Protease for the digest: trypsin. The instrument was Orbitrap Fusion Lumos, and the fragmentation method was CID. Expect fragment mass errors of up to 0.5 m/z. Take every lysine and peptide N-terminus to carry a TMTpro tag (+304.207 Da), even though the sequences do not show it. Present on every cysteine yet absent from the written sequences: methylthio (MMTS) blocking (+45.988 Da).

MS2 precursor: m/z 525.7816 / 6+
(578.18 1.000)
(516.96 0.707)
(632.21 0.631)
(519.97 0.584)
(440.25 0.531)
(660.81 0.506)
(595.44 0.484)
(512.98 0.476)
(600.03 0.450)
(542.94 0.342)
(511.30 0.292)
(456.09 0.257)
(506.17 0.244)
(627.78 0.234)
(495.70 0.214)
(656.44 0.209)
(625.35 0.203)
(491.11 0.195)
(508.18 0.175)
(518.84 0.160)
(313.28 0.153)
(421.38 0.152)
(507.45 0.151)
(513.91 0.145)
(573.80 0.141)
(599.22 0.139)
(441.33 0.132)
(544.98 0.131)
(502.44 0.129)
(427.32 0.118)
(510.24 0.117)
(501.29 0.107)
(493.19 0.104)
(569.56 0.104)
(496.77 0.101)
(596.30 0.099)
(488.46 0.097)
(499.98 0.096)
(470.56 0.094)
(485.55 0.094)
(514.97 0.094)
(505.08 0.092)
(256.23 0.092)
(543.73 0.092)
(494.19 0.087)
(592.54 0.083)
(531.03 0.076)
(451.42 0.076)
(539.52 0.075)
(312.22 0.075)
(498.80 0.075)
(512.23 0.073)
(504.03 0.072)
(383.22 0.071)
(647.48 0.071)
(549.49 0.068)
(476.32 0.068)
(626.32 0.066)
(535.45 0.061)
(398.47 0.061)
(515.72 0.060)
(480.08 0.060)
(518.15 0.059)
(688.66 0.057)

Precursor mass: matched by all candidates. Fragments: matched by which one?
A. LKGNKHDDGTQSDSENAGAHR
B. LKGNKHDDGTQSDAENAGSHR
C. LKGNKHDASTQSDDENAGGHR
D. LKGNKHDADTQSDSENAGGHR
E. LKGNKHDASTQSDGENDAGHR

LKGNKHDDGTQSDSENAGAHR, labeled A. The matched b and y ions number 12 for A, 9 for B, 7 for C, 8 for D and 7 for E.

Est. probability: 99%
Peak identities:
440.25	y4
660.81	b10+++
511.30	y5
625.35	y6
441.33	y4 iso1
312.22	y2
512.23	y5 iso1
383.22	y3
626.32	y6 iso1